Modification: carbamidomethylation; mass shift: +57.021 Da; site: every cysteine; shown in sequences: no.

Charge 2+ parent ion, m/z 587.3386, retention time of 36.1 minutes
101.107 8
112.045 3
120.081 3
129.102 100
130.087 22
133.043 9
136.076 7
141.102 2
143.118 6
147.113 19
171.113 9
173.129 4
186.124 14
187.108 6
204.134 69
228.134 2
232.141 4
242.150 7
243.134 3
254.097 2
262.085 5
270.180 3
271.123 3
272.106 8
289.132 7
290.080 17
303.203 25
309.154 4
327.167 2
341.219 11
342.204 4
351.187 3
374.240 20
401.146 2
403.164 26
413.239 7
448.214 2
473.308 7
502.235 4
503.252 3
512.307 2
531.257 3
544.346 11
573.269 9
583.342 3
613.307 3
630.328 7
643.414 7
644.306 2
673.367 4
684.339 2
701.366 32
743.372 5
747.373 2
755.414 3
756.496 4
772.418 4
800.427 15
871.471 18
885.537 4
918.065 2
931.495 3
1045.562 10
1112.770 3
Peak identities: 129.102 -> y1-H2O, 204.134 -> y2, 701.366 -> b6, 403.164 -> internal CEL, 303.203 -> y3, 130.087 -> y1-NH3, 374.240 -> y4, 147.113 -> y1, 871.471 -> b8, 290.080 -> internal CE, 800.427 -> b7, 186.124 -> y2-H2O, 341.219 -> internal VAVA, 544.346 -> y6, 1045.562 -> y10, 133.043 -> C(cam) immonium, 171.113 -> internal VA, 272.106 -> b2-NH3, 101.107 -> a1, 630.328 -> b5, 289.132 -> b2, 242.150 -> internal AVA, 643.414 -> y7, 413.239 -> internal ELVA, 473.308 -> y5, 143.118 -> internal VA-CO, 187.108 -> y2-NH3, 262.085 -> internal CE-CO, 502.235 -> internal CELV, 756.496 -> y8, 885.537 -> y9, 673.367 -> a6, 342.204 -> internal ELV, 531.257 -> b4, 613.307 -> b5-NH3, 351.187 -> b6^2, 243.134 -> internal EL, 271.123 -> b2-H2O, 270.180 -> internal VAV, 228.134 -> internal AVG, 684.339 -> b6-NH3, 401.146 -> b3-NH3
Best candidate: KCELVAVAVGK (prob. 0.99)
Formula: C51H92N14O15S | Error: +3.3 ppm | Share of listed intensity explained: 88% | Bond coverage: 10 of 10 | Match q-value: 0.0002

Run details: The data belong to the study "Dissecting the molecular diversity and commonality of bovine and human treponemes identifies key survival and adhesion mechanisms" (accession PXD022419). The proteins were cleaved with trypsin. Instrument: Q Exactive.